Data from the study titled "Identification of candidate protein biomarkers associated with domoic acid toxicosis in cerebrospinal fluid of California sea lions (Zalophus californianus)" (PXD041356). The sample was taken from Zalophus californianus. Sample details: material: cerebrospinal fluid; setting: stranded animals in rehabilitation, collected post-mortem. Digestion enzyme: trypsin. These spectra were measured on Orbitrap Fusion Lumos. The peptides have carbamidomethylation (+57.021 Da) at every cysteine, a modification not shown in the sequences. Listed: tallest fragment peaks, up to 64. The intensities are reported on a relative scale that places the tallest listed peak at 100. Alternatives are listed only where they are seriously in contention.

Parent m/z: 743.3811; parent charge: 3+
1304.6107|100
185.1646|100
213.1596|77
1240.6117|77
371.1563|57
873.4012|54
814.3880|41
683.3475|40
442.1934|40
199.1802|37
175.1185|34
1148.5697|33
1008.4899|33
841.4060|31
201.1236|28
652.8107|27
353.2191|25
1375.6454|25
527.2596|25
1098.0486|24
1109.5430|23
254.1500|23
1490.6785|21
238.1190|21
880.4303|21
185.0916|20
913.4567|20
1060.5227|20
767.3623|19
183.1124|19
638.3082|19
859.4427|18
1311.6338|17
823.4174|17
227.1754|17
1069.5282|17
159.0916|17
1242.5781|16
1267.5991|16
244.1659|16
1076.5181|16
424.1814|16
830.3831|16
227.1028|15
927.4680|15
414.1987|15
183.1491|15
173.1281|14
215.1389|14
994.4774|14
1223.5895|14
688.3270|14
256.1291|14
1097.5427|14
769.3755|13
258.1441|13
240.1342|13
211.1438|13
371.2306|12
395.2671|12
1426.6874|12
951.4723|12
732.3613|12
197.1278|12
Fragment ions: 185.1646: a2, 213.1596: b2, 238.1190: internal SAP-H2O, 256.1291: internal SAP, 258.1441: y2-H2O, 395.2671: b4-H2O, 527.2596: y4, 652.8107: y11 2+, 683.3475: y6, 688.3270: y12 2+, 814.3880: y7, 913.4567: y8, 1008.4899: y19 2+, 1060.5227: y9, 1240.6117: y11-CH4SO, 1304.6107: y11, 1375.6454: y12
Leading candidate: VIISAPSANAPM(ox)FVMGVNHEK [0.90]
Formula: C98H158N26O29S2 | Calculated monoisotopic mass: 2227.1129 Da | Precursor mass error: +3.8 ppm | Backbone bonds with an ion: 8 of 20 | Measured neutral mass: 2227.121 Da